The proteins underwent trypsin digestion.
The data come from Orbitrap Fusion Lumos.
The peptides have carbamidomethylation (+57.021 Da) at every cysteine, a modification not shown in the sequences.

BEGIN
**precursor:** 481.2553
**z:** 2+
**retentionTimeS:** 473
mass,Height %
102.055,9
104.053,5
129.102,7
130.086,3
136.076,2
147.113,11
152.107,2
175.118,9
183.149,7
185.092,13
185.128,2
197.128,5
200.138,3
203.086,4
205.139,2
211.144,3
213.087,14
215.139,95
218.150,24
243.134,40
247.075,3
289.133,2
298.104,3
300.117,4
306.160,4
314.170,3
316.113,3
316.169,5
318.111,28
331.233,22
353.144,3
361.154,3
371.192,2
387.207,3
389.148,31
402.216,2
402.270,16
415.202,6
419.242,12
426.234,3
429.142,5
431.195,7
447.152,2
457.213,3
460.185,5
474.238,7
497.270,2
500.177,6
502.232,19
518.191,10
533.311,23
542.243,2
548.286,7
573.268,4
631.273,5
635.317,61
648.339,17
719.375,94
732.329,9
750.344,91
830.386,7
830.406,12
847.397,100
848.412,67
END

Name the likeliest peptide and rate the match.
LEADMALAK
P(correct): 99%

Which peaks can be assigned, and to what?
imm E at 102.06; imm M at 104.05; y1-H2O at 129.10; y1-NH3 at 130.09; y1 at 147.11; int(AL) at 185.13; y2-H2O at 200.14; int(MA) at 203.09; a2 at 215.14; y2 at 218.15; b2 at 243.13; int(DM) at 247.08; int(EAD-H2O) at 298.10; b3 at 314.17; int(EAD) at 316.11; int(MAL) at 316.17; int(ADM) at 318.11; y3 at 331.23; int(MALA) at 387.21; int(ADMA) at 389.15; y4 at 402.27; int(DMAL) at 431.20; int(EADM) at 447.15; y5 at 533.31; b6 at 631.27; y6 at 648.34; y7 at 719.38; y8-H2O at 830.41; y8 at 848.41

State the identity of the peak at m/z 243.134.
The peak at m/z 243.134 is the ion b2, which here means the first 2 residues (LE), charge 1+.

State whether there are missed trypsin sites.
Zero.

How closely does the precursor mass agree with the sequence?
The deviation from the calculated m/z of 481.2548 is +1.1 ppm.

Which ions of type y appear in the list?
y1, y2, y3, y4, y5, y6, y7 and y8.